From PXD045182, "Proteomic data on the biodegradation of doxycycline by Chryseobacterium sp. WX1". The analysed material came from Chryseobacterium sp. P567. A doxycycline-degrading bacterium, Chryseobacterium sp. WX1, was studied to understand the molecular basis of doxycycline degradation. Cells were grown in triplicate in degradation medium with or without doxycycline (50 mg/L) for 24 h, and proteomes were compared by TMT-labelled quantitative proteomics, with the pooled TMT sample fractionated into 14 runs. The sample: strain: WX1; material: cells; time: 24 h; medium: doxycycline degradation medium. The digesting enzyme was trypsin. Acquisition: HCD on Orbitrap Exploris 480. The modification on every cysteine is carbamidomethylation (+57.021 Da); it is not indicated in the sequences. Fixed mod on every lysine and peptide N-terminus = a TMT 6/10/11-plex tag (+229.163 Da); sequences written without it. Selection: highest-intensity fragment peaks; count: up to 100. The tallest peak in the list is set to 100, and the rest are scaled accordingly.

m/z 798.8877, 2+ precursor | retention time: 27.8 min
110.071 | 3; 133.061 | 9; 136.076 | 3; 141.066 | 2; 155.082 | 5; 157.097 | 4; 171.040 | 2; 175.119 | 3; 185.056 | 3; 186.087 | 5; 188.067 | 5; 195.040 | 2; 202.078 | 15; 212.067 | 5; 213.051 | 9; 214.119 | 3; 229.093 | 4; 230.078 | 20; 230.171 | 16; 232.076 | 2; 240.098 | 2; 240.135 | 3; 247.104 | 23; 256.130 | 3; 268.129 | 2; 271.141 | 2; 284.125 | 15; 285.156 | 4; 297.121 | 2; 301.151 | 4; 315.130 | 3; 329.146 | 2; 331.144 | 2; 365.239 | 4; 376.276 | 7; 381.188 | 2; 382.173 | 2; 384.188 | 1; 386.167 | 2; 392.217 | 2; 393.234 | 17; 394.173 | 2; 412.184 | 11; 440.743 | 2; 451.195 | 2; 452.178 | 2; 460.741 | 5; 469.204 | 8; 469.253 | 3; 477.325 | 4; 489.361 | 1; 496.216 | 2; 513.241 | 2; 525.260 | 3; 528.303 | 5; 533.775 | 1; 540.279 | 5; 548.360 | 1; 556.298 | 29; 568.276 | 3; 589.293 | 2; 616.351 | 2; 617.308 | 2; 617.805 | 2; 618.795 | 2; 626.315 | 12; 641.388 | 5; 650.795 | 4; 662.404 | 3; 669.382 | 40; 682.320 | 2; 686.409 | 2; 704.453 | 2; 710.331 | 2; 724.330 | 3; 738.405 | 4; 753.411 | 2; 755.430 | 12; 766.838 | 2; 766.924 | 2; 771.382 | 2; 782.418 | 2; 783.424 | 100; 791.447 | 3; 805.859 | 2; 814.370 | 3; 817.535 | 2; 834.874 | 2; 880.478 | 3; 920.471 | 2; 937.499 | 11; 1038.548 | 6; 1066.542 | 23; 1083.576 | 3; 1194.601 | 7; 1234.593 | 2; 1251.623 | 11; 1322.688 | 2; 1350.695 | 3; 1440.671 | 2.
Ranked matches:
- YYLNPGEQGVNN: 90%
Mods: only the fixed ones
Elemental formula: C68[13C]4H106N17[15N]O23
Mass error: -10.9 ppm
Share of listed intensity explained: 70%
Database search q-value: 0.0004
Termini: one end was not made by the enzyme
Order not shown by the fragments: none
Marked peaks:
133.061 y1
136.076 Y immonium
155.082 int PG
157.097 int GV
186.087 int QG
214.119 int VN
229.093 y2-H2O
230.078 y2-NH3
230.171 whole tag
247.104 y2
271.141 int GVN
284.125 int PGE
285.156 int QGV
297.121 int GEQ-H2O
315.130 int GEQ
329.146 y3-NH3
365.239 a1
386.167 y4-NH3
393.234 b1
412.184 int PGEQ
469.204 int PGEQG
528.303 a2
556.298 b2
568.276 int PGEQGV
641.388 a3
669.382 b3
755.430 a4
783.424 b4
814.370 y8
880.478 b5
920.471 b6-NH3
937.499 b6
1038.548 a7
1066.542 b7
1194.601 b8
1234.593 b9-NH3
1251.623 b9
1322.688 a10
1350.695 b10